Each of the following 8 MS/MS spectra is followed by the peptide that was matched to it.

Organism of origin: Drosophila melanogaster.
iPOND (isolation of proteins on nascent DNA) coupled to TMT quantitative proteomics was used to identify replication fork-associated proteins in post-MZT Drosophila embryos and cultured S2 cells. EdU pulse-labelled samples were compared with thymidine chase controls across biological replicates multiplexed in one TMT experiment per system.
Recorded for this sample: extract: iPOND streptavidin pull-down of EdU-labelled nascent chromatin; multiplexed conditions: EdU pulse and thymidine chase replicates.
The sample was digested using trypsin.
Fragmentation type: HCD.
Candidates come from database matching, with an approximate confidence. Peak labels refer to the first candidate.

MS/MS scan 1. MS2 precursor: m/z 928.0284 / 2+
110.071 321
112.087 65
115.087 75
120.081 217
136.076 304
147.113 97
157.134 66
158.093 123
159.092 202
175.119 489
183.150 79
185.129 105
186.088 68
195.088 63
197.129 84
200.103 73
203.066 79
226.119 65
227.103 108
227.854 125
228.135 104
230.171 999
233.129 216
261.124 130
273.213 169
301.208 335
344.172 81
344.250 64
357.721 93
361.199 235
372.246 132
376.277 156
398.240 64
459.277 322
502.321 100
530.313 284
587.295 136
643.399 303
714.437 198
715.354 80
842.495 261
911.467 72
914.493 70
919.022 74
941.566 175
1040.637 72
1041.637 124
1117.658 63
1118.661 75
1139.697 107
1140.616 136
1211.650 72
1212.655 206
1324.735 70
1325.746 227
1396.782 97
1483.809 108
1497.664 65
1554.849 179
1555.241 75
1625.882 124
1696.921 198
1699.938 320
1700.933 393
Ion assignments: y1 +R 175.119, y2 +W 361.199, y4 +PE 587.295, y5 +Q 715.354, y9 1140.616, y10 +A 1211.650, y11 +L 1324.735, b1 +[+229.1629]-A 301.208, b2 +A 372.246, b3 +S 459.277, b4 +A 530.313, b5 +L 643.399, b6 +A 714.437, b7 +Q 842.495, b8 +V 941.566, b9 +V 1040.637, b10 +V 1139.697, y1-NH3 158.093, y2-NH3 344.172, a1 273.213, a2 344.250, a4 502.321, precursor-NH3^2 919.022, internal-AQVV 398.240, immonium R-NH3 112.087, immonium W 159.092, intact tag 230.171, b9 M+1 1041.637, y10 M+1 1212.655, y11 M+1 1325.746
Candidate peptides:
  [+229.1629]-AASALAQVVVQPEWR with an M+1 precursor | 0.99
Mods: a TMT 6/10/11-plex tag on the N-terminus

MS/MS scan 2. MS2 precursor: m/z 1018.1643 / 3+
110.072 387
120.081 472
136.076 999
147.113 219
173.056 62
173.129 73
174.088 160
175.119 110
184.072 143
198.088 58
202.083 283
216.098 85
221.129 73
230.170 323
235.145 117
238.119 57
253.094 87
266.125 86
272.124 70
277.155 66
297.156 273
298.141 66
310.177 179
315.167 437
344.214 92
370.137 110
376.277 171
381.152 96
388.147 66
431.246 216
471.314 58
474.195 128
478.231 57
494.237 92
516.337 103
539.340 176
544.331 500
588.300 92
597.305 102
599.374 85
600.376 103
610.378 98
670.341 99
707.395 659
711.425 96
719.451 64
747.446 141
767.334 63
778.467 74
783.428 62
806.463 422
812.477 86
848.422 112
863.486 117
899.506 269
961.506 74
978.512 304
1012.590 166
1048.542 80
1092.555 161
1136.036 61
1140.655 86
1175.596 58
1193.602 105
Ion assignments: y1 +K[+229.1629] 376.277, y2 +Y 539.340, y3 +A 610.378, y4 +T 711.425, y5 +T 812.477, y6 +S 899.506, y7 +L 1012.590, y8 +Q 1140.655, b2 +NS 202.083, b3 +I 315.167, b4 +Y 478.231, b2-H2O 184.072, b3-H2O 297.156, b3-NH3 298.141, a2 174.088, internal-GD 173.056, internal-NT-H2O 198.088, internal-NT 216.098, internal-DH 253.094, internal-HQ 266.125, internal-VGD 272.124, internal-IY 277.155, internal-DHQ 381.152, internal-GDNT 388.147, internal-LDHQ 494.237, immonium H 110.072, immonium F 120.081, immonium Y 136.076, intact tag 230.170
Candidate peptides:
  NSIYVGDNTFYDSALDHQLSTTAYK[+229.1629] | 0.90
Mods: a TMT 6/10/11-plex tag on K25
Precursor mass error: +1.5 ppm

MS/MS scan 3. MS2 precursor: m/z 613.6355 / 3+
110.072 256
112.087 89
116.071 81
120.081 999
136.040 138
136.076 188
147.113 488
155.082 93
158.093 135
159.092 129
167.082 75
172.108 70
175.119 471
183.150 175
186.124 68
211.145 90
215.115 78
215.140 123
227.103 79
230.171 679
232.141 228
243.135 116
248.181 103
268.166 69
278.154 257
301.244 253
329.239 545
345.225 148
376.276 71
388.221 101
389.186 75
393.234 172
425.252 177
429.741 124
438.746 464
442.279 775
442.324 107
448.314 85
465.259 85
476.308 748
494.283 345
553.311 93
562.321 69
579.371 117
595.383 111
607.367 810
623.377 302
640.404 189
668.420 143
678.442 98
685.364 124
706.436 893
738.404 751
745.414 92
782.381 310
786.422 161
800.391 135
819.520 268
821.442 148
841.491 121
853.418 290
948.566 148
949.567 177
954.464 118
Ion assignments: y1 +R 175.119, y2 +G 232.141, y3 +L 345.225, y4 +P 442.279, y6 +NE 685.364, y7 +D[-18.0106] 782.381, y8 +A 853.418, y9 +T 954.464, b1 +[+229.1629]-V 329.239, b2 +F 476.308, b3 +F 623.377, b4 +D 738.404, y1-NH3 158.093, y2-NH3 215.115, y4-NH3 425.252, y5-H2O 553.311, b5-CH4SO 821.442, a1 301.244, a2 448.314, a3 595.383, internal-PL-CO 183.150, internal-PL 211.145, internal-EP 227.103, internal-PLG 268.166, immonium R-NH3 112.087, immonium F 120.081, intact tag 230.171
Candidate peptides:
  [+229.1629]-VFFDM[+15.9949]TAD[-18.0106]NEPLGR | 0.85
  another sequence or form | 0.15
Mods: a TMT 6/10/11-plex tag on the N-terminus, oxidation on M5 and dehydration on D8
Precursor mass error: -1.4 ppm

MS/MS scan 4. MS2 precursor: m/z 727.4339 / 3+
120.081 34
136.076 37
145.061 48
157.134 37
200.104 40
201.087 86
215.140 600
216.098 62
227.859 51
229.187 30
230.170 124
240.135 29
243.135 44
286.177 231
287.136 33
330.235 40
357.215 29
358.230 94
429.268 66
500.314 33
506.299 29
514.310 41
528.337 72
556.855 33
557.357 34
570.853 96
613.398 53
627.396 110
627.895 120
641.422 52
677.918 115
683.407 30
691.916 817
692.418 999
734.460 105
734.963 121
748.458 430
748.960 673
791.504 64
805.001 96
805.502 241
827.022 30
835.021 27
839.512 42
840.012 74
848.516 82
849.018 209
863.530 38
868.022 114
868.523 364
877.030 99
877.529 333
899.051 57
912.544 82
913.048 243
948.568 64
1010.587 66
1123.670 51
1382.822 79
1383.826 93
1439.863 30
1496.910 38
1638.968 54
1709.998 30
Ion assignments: y2 +LT[-18.0106] 215.140, y3 +A 286.177, y4 +A 357.215, b1 +[+229.1629]-Q 358.230, b2 +A 429.268, b3 +V 528.337, b4 +I 641.422, b7^2 +TRE 514.310, b8^2 +L 570.853, b9^2 +I 627.396, b10 +E 1382.822, b10^2 691.916, b11^2 +I 748.458, b12^2 +I 805.001, b13^2 +S 848.516, b14^2 +G 877.030, b15^2 +A 912.544, b7-NH3 1010.587, b8-NH3 1123.670, b10-NH3^2 683.407, b13-H2O^2 839.512, b14-H2O^2 868.022, a1 330.235, internal-SG 145.061, internal-GAA 200.104, internal-SGA 216.098, internal-EL 243.135, internal-SGAA 287.136, intact tag 230.170, b9^2 M+1 627.895, b10^2 M+1 692.418, b11^2 M+1 748.960, b13-H2O^2 M+1 840.012, b10 M+1 1383.826
Candidate peptides:
  [+229.1629]-QAVITRELIEIISGAAALT[-18.0106] | 0.85
  another sequence or form | 0.15
Mods: a TMT 6/10/11-plex tag on the N-terminus and dehydration on T19
Precursor mass error: +0.9 ppm

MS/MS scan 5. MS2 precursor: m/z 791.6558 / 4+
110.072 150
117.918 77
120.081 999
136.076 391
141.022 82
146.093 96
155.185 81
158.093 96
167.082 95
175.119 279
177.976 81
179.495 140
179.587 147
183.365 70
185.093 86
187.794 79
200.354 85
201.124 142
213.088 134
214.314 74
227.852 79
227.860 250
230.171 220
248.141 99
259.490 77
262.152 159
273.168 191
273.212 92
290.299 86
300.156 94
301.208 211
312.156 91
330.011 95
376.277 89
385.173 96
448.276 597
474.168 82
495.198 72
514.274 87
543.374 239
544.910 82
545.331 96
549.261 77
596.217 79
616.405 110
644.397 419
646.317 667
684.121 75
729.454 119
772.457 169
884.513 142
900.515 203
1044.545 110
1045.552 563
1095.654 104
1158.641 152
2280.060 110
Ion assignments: y1 +R 175.119, y2 +S 262.152, y5 +SAE 549.261, y6 +P 646.317, b1 +[+229.1629]-A 301.208, b2 +F 448.276, b3 +P 545.331, b4 +V 644.397, b5 +Q 772.457, b6 +Q 900.515, y1-NH3 158.093, a1 273.212, a4 616.405, internal-PS-H2O 167.082, internal-PS 185.093, internal-PSAE 385.173, immonium F 120.081, intact tag 230.171
Candidate peptides:
  [+229.1629]-AFPVQQFFLEDIIQM[+15.9949]TDFVPSAESR with an M+3 precursor | 0.90
Mods: a TMT 6/10/11-plex tag on the N-terminus and oxidation on M15

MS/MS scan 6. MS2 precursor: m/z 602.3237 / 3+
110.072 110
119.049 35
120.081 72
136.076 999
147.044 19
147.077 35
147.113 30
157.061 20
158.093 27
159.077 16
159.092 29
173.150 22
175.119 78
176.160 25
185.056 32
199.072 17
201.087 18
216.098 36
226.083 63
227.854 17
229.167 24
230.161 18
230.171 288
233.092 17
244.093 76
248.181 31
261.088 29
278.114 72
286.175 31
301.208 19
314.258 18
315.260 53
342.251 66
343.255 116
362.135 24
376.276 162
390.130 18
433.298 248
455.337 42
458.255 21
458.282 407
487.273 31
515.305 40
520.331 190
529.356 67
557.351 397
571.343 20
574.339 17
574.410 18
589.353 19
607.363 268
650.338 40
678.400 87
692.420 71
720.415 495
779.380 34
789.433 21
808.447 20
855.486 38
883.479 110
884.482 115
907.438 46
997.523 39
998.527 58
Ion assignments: y1 +K[+229.1629] 376.276, y2 +G 433.298, y3 +S 520.331, y4 +S 607.363, y5 +A 678.400, b1 +[+229.1629]-I 343.255, b2 +D 458.282, b3 +V 557.351, b4 +Y 720.415, b5 +Y 883.479, b6 +N 997.523, y4-H2O 589.353, y6-H2O 789.433, a1 315.260, a3 529.356, a4 692.420, a5 855.486, internal-AS 159.077, internal-EA 201.087, internal-NE-CO 216.098, internal-NE-H2O 226.083, internal-NE 244.093, internal-YN 278.114, immonium Y 136.076, intact tag 230.171, b5 M+1 884.482, b6 M+1 998.527
Candidate peptides:
  [+229.1629]-IDVYYNEASSGK[+229.1629] with an M+1 precursor | 0.99
Mods: a TMT 6/10/11-plex tag on the N-terminus and a TMT 6/10/11-plex tag on K12

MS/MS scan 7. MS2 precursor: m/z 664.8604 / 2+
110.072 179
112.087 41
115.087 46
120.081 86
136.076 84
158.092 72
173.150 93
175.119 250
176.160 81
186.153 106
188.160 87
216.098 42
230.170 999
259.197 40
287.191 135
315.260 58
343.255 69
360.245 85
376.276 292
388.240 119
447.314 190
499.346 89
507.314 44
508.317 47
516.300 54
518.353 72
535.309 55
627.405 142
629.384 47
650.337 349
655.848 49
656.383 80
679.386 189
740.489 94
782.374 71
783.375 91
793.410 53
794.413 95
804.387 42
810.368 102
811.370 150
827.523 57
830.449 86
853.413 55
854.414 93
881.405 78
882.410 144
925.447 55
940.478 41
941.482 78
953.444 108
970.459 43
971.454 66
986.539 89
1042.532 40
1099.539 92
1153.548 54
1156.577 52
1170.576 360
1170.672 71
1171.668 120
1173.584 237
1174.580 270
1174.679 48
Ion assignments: y1 +K[+229.1629] 376.276, y2 +A 447.314, y3 +A 518.353, y5 +DC[+57.0215] 793.410, y6 +F 940.478, b1 +[+229.1629]-G 287.191, b2 +T 388.240, b3 +F 535.309, b4 +D 650.337, b5 +C[+57.0215] 810.368, b6 +A 881.405, a1 259.197, a2 360.245, a3 507.314, a5 782.374, a6 853.413, precursor-NH3^2 655.848, immonium F 120.081, intact tag 230.170, a3 M+1 508.317, a5 M+1 783.375, y5 M+1 794.413, b5 M+1 811.370, a6 M+1 854.414, b6 M+1 882.410, y6 M+1 941.482
Candidate peptides:
  [+229.1629]-GTFDC[+57.0215]AAK[+229.1629] with an M+1 precursor | 0.99
Mods: a TMT 6/10/11-plex tag on the N-terminus, carbamidomethylation on C5 and a TMT 6/10/11-plex tag on K8

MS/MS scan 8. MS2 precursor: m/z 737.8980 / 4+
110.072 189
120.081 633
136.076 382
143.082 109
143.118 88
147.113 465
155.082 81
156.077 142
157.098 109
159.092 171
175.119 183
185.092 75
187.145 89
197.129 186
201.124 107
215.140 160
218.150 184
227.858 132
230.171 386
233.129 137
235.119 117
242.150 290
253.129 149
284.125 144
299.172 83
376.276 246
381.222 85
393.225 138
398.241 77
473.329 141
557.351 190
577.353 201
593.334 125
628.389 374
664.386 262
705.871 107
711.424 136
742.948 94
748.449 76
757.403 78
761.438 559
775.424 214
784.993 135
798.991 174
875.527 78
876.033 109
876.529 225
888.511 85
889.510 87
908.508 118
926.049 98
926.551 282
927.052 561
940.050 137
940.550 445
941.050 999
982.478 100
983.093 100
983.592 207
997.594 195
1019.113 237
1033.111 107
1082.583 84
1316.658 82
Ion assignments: y1 +K[+229.1629] 376.276, y4 +GGS 577.353, y5 +S 664.386, y6 +P 761.438, y6^2 381.222, y7 +F 908.508, b2 +AA 143.082, b3 +V 242.150, b5 +VG 398.241, immonium F 120.081, intact tag 230.171
Candidate peptides:
  AAVVGVGIDNNTLAGFAQTLQFPSGGSK[+229.1629] | 0.90
Mods: a TMT 6/10/11-plex tag on K28
Precursor mass error: +0.8 ppm